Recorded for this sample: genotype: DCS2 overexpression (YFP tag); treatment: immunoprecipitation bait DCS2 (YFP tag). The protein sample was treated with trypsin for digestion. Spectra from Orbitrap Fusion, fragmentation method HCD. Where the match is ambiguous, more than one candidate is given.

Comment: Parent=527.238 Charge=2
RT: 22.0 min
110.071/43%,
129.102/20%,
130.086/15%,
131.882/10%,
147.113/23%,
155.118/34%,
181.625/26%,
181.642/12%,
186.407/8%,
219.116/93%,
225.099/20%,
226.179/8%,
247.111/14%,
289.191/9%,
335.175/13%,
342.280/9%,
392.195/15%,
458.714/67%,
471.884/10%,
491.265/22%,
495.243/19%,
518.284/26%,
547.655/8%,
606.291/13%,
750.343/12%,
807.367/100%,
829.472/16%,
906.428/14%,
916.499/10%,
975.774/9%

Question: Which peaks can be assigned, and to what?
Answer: 147.113 [y1+], 335.175 [y3+], 392.195 [y4+], 491.265 [y5+], 606.291 [y6+], 750.343 [y8+], 807.367 [y9+], 906.428 [y10+], 247.111 [b2+], 129.102 [y1-H2O+], 130.086 [y1-NH3+], 219.116 [a2+], 495.243 [precursor-CH4SO++]

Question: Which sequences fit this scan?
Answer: M[Oxidation]VGGSDVGGMK, secure